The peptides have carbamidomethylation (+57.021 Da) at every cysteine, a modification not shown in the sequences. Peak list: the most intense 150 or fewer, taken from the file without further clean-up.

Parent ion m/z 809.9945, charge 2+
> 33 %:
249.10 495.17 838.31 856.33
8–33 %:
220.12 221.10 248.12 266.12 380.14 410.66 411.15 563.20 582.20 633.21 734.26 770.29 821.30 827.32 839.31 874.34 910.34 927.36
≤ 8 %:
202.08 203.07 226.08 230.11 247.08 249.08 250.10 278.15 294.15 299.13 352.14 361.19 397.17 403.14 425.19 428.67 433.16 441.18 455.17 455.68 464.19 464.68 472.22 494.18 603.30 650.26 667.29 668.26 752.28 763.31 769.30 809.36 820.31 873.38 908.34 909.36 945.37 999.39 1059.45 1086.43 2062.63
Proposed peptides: no confident match

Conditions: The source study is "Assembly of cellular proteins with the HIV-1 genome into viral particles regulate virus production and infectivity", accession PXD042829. Species sampled: Homo sapiens. The sample: strain: SupT1; material: virion RNA interactome capture eluate (oligo(dT) capture of purified viral particles). The peptides result from digestion with trypsin. The instrument used was Q Exactive. Fragment m/z values are singly charged equivalents where a charge could be assigned, and as recorded otherwise.